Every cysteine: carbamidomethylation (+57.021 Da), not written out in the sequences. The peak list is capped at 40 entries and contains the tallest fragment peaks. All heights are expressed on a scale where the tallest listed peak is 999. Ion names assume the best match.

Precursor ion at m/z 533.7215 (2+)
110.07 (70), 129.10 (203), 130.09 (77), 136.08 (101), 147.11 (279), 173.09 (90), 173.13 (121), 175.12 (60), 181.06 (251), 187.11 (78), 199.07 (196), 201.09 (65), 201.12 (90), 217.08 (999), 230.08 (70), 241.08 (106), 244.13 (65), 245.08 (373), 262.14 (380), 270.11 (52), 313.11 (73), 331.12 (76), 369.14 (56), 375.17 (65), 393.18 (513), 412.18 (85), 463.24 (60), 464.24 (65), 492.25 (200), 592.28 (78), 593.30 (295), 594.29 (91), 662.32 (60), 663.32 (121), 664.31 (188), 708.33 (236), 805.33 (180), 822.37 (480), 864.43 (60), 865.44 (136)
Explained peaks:
y1 147.11
y2 262.14
y3 393.18
y4 492.25
y5 593.30
y6 708.33
y7 822.37
b2 245.08
y1-H2O 129.10
y1-NH3 130.09
y2-H2O 244.13
y3-H2O 375.17
a2 217.08
a3 331.12
int(TV-CO) 173.13
int(TV) 201.12
int(ND) 230.08
Proposed peptide: DENDTVMDK
Confidence: 0.99
Alternatives: -
Modified residues: none; Chemical formula: C41H67N11O20S; Theoretical neutral mass: 1065.4285 Da; Precursor mass error: -0.0 ppm; Intensity explained: 66%; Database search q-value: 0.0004; Protein's organism: Homo sapiens; Order taken from the database: D1-E2

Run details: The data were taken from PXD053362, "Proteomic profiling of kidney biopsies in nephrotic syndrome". Organism(s): Homo sapiens. Recorded for this sample: material: laser-microdissected kidney biopsy tissue (FFPE); clinical group: idiopathic nephrotic syndrome. The proteins underwent trypsin digestion. Setup: Orbitrap Exploris 480, HCD.